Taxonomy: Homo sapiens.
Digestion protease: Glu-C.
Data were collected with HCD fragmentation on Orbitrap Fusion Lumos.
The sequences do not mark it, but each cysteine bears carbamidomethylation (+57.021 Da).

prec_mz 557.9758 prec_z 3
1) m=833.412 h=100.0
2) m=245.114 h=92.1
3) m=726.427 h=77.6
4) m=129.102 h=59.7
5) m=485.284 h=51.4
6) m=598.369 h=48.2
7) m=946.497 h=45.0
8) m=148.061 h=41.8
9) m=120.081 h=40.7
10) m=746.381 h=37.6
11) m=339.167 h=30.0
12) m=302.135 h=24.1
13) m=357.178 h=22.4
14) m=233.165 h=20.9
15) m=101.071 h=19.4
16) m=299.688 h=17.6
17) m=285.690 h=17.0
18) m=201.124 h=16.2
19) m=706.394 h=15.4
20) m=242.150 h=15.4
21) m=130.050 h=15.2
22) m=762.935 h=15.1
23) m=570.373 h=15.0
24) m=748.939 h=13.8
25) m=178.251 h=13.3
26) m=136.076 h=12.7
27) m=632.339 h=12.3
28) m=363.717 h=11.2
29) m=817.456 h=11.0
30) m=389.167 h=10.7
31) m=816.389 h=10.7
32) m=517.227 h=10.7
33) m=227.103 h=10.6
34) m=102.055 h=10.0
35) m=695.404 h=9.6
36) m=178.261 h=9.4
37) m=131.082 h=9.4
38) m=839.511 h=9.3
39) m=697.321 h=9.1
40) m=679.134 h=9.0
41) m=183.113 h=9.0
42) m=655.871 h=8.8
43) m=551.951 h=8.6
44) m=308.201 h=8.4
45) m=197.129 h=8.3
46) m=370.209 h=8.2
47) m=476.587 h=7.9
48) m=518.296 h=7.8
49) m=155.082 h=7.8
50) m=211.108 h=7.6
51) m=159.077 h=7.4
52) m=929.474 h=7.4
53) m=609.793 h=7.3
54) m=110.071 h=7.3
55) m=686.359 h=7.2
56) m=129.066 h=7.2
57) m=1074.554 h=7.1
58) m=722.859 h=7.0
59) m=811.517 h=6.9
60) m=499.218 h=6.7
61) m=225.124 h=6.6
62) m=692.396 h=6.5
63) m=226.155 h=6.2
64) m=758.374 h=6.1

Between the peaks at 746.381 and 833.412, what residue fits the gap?
Peak-to-peak difference 87.031; matches serine (S), residue mass 87.032.

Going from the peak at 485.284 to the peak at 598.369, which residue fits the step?
Difference 113.085, in line with leucine or isoleucine (L/I) (residue mass 113.084).

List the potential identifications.
LRSQLQISNNRTLE
Assignment confidence: confident
Not ruled out: n/a

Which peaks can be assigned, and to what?
Imm-Q at 101.071; Imm-E at 102.055; y1-H2O at 130.050; y1 at 148.061; int. IS-H2O at 183.113; int. IS at 201.124; int. QL at 242.150; b5++ at 299.688; b6++ at 363.717; int. QLQ at 370.209; b4 at 485.284; y4 at 518.296; a5 at 570.373; b5 at 598.369; y5 at 632.339; b11++ at 655.871; b12++ at 706.394; b6 at 726.427; y6 at 746.381; b13++ at 762.935; a7 at 811.517; y7-NH3 at 816.389; y7 at 833.412; b7 at 839.511; y8-NH3 at 929.474; y8 at 946.497; y9 at 1074.554

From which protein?
Desmoplakin (DSP, P15924), residues 1752 to 1765.

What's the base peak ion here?
Peak m/z 833.412 -> y7: the last 7 residues (SNNRTLE), charge 1+.

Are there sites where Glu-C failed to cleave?
Zero.